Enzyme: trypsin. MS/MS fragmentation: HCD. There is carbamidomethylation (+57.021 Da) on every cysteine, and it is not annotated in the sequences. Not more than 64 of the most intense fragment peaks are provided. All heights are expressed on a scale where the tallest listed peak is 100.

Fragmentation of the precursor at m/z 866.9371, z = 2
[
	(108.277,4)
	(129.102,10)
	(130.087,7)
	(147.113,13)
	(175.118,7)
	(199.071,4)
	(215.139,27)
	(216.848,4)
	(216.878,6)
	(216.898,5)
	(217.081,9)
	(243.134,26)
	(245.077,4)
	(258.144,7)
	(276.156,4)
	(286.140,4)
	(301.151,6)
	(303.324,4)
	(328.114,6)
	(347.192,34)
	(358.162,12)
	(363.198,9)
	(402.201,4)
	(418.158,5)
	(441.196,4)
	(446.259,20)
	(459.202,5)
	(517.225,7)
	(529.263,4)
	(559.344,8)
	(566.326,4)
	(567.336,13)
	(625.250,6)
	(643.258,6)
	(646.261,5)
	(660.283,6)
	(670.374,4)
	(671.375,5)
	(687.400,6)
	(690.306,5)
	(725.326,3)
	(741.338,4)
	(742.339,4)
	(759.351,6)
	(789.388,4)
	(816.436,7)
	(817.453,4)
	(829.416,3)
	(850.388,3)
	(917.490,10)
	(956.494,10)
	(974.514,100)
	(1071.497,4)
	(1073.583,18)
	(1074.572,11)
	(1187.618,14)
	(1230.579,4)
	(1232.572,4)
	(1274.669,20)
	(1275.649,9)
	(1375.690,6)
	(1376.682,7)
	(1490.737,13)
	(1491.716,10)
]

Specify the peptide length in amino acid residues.
The peptide has 16 residues.

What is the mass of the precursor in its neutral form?
That works out to 1731.860 Da: (m/z − 1.00728) × 2.

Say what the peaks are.
147.113 (y1); 276.156 (y2); 347.192 (y3); 446.259 (y4); 559.344 (y5); 687.400 (y6); 816.436 (y7); 917.490 (y8); 974.514 (y9); 1073.583 (y10); 1187.618 (y11); 1274.669 (y12); 1375.690 (y13); 1490.737 (y14); 243.134 (b2); 358.162 (b3); 459.202 (b4); 660.283 (b6); 759.351 (b7); 129.102 (y1-H2O); 130.087 (y1-NH3); 258.144 (y2-H2O); 670.374 (y6-NH3); 956.494 (y9-H2O); 441.196 (b4-H2O); 643.258 (b6-NH3); 741.338 (b7-H2O); 215.139 (a2); 199.071 (int DT-H2O); 217.081 (int DT); 245.077 (int ED); 301.151 (int SNV); 418.158 (int DTSN); 1376.682 (y13 isotope)

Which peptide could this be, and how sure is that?
IEDTSNVGTEQLVAEK
Probability: 99%

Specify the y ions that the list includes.
y1, y2, y3, y4, y5, y6, y7, y8, y9, y10, y11, y12, y13 and y14.

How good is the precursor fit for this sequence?
Against the calculated m/z of 866.9336, the error is +4.0 ppm.

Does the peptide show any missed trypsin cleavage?
None present.

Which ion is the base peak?
m/z 974.514 is identified as y9, representing the last 9 residues (GTEQLVAEK), charge 1+.